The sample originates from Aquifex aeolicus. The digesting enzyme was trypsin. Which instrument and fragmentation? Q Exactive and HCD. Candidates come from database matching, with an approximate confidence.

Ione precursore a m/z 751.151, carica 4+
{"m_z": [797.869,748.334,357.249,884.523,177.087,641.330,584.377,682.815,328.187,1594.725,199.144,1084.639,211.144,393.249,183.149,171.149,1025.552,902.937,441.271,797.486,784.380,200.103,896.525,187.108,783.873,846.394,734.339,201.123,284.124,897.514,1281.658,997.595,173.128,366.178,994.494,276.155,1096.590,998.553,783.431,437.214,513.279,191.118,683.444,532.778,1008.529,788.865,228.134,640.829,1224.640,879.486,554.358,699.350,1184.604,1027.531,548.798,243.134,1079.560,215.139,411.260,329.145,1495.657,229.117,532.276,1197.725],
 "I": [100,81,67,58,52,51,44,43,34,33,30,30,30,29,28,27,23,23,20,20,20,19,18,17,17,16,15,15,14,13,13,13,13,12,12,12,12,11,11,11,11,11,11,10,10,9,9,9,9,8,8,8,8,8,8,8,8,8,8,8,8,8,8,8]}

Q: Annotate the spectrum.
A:
183.149 internal-PL-CO
201.123 a2+
211.144 internal-PL
228.134 internal-IGG
229.117 b2+
357.249 y3+
366.178 b3+
411.260 internal-PLIS
437.214 b4+
532.276 b10++
532.778 b10++ 13C
584.377 y6+
682.815 b13++
683.444 y7+
699.350 b6+
748.334 b14++
788.865 b15-H2O++
797.486 y8+
797.869 b15++
846.394 b16++
879.486 y26+++
884.523 y9+
902.937 b17++
997.595 y10+
1084.639 y11+
1197.725 y12+
1495.657 b14+
1594.725 b15+

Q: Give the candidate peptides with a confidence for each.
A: DIHAYVIGGHGDEMVPLISISNVGGIPLK
Confidence: confident, 99%

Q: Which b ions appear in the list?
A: b2, b3, b4, b6, b10, b13, b14, b15, b16 and b17.

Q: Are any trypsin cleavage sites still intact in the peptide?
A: Zero.